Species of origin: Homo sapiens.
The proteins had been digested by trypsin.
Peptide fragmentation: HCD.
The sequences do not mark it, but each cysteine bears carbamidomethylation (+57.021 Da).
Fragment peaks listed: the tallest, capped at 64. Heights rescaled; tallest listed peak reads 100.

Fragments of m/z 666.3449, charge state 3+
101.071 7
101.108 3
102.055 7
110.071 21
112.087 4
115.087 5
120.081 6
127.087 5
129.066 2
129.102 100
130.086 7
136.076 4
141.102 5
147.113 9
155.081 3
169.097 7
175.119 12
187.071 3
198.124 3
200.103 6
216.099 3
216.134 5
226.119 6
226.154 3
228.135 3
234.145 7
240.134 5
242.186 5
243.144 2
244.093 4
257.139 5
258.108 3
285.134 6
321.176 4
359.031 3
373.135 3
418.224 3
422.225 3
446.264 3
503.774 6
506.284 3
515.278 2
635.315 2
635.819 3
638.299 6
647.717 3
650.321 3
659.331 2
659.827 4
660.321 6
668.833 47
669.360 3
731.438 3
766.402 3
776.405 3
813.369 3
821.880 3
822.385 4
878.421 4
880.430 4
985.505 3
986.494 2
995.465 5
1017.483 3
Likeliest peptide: IKINEEFKN(+0.98)NKSETSSK 85%; else IKINEEFKNN(+0.98)KSETSSK 10%
Modified residues: deamidation on N9
Formula: C85H141N23O32
Monoisotopic mass: 1996.0113 Da
Share of listed intensity explained: 45%
Backbone bonds with an ion: 10 of 16
From protein: Complex III assembly factor LYRM7 (LYRM7, Q5U5X0)
Position in protein: 34-50
Taxon: Homo sapiens
Observed mass: 1996.013 Da
Fragment annotation (top candidate):
- 129.10: y1-H2O
- 147.11: y1
- 102.06: Imm-E
- 234.15: y2
- 130.09: y1-NH3
- 120.08: Imm-F
- 638.30: y6
- 242.19: b2
- 995.47: y9
- 216.13: y2-H2O
- 878.42: y15²⁺
- 321.18: y3
- 822.39: y14²⁺ iso1
- 880.43: y8
- 422.23: y4
- 635.82: y11²⁺
- 226.15: b4-H2O²⁺
- 821.88: y14²⁺
- 813.37: y14-NH3²⁺
- 101.11: Imm-K